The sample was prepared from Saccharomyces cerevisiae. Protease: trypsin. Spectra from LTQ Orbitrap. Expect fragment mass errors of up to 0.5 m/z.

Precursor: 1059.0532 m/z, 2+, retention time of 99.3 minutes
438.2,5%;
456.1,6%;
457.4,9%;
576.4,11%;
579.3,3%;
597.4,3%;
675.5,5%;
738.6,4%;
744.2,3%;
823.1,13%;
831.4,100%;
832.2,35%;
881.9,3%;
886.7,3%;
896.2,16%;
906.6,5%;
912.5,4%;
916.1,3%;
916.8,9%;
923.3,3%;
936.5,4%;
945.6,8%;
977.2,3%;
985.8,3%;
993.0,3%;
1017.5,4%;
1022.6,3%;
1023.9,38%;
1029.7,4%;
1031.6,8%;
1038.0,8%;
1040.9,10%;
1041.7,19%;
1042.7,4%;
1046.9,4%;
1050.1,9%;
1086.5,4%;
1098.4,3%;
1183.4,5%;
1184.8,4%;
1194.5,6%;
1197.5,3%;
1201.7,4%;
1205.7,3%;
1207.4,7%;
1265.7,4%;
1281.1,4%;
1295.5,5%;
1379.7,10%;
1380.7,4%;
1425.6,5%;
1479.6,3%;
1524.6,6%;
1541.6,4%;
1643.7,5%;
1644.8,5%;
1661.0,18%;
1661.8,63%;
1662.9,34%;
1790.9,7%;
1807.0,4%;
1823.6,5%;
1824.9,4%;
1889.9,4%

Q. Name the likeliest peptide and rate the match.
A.
  QVVEPGQNAYDQIVLYFK(+6.02)	0.99

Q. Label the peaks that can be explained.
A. 438.2 b4-H2O | 456.1 b4 | 576.4 y4 | 675.5 y5 | 831.4 y14++ | 896.2 y15++ | 906.6 b9-NH3 | 923.3 b9 | 936.5 y16-H2O++ | 945.6 y16++ | 1031.6 y8 | 1050.1 prec-H2O++ | 1086.5 b10 | 1183.4 b11-H2O | 1194.5 y9 | 1265.7 y10 | 1379.7 y11 | 1380.7 y11 isotope | 1425.6 b13-NH3 | 1524.6 b14-NH3 | 1541.6 b14 | 1661.8 y14 | 1662.9 y14 isotope | 1790.9 y15 | 1889.9 y16

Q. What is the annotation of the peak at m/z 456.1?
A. m/z 456.1 is assigned as b4, that is, the first 4 residues (QVVE), charge 1+.